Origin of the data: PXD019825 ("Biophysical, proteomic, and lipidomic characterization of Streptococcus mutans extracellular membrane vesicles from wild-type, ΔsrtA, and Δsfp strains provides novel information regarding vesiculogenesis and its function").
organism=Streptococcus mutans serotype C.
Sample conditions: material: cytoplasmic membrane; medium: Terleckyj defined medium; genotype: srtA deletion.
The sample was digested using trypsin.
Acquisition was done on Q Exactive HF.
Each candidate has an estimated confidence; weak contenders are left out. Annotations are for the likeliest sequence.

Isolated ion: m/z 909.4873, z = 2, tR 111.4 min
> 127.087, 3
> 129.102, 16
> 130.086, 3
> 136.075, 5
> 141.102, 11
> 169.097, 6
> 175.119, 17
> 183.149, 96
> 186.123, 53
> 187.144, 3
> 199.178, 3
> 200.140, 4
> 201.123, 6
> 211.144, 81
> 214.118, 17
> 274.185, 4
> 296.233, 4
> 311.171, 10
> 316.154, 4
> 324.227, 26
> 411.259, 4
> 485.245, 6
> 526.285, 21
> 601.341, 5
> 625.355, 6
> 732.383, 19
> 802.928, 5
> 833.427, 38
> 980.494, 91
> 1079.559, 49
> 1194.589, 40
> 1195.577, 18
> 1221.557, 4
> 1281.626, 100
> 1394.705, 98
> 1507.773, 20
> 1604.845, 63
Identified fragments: 175.119 -> y1 | 183.149 -> PI-CO internal | 186.123 -> a2 | 201.123 -> LS internal | 211.144 -> PI internal | 214.118 -> b2 | 274.185 -> y2 | 311.171 -> b3 | 324.227 -> PIL internal | 411.259 -> PILS internal | 526.285 -> PILSD internal | 601.341 -> y5 | 625.355 -> PILSDV internal | 732.383 -> y6 | 802.928 -> y14(2+) | 833.427 -> y7 | 980.494 -> y8 | 1079.559 -> y9 | 1194.589 -> y10 | 1281.626 -> y11 | 1394.705 -> y12 | 1507.773 -> y13 | 1604.845 -> y14
What it could be:
* NVPILSDVFTMNNVVR (highly likely, 90%)
Theoretical neutral mass: 1816.9506 Da | Bonds covered: 12 of 15 | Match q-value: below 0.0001 | Source protein: UDP-N-acetylglucosamine 1-carboxyvinyltransferase 1 (murA1, Q8DT57) | Protein positions: 45-60 | Precursor neutral mass: 1816.960 Da | Order taken from the database: N1-V2, N12-V14